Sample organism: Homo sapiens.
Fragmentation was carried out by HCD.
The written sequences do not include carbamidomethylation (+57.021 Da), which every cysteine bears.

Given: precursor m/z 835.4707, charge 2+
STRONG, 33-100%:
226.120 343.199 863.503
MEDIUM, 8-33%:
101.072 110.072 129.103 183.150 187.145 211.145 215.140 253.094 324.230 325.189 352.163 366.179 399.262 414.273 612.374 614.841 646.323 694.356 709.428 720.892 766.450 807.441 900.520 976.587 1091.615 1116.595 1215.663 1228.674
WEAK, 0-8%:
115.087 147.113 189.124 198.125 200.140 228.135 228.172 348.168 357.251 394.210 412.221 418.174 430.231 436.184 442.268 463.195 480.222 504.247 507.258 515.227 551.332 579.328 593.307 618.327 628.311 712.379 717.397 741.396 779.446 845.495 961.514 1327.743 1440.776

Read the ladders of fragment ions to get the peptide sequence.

With m/z 835.4707 and charge 2+, the precursor has a neutral mass of 1668.927 Da.

y fragments, read from the C-terminus, starting with one water and one proton (19.018):
y1 147.113: +128.095 = K
y3 357.251: +210.138 = possibly L/I + P
y4 414.273: +57.022 = G
y6 612.374: +198.101 = possibly P + T
y7 709.428: +97.054 = P
y8 766.450: +57.022 = G
y9 863.503: +97.053 = P
y10 976.587: +113.084 = L/I
y11 1091.615: +115.028 = D
y12 1228.674: +137.059 = H
y13 1327.743: +99.069 = V
What is left from the last y ion to MH+: 342.19 = possibly R + W

With a proton (1.007) as the starting point, the b ladder from the N-terminus reads:
b2 215.140: +214.133 = possibly L/I + T
b3 343.199: +128.059 = Q
b4 442.268: +99.069 = V
b5 579.328: +137.060 = H
b6 694.356: +115.028 = D
b7 807.441: +113.085 = L/I
b9 961.514: +154.073 = possibly G + P

Combined: (214.133 Da)QVHDLPGP(198.101 Da)G(210.138 Da)K. These steps give only the mass of each gap. Any L could be I.

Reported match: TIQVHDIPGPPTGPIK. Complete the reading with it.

- TI: calculated 214.132, observed 214.133
- PT: calculated 198.100, observed 198.101
- PI: calculated 210.137, observed 210.138
The peptide's calculated mass is 1668.920 Da.

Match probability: 0.99
Labelled peaks: 101.072 immonium Q, 110.072 immonium H, 129.103 y_1-H2O, 147.113 y_1, 183.150 IP-CO internal, 187.145 a_2, 200.140 QV-CO internal, 211.145 IP internal, 215.140 b_2, 228.135 QV internal, 253.094 HD internal, 325.189 b_3-H2O, 343.199 b_3, 352.163 VHD internal, 357.251 y_3, 366.179 HDI internal, 414.273 y_4, 442.268 b_4, 480.222 QVHD internal, 507.258 PGPPTG internal, 551.332 a_5, 579.328 b_5, 612.374 y_6, 614.841 y_12++, 694.356 b_6, 709.428 y_7, 766.450 y_8, 779.446 a_7, 807.441 b_7, 845.495 y_9-H2O, 863.503 y_9, 961.514 b_9, 976.587 y_10, 1091.615 y_11, 1228.674 y_12, 1327.743 y_13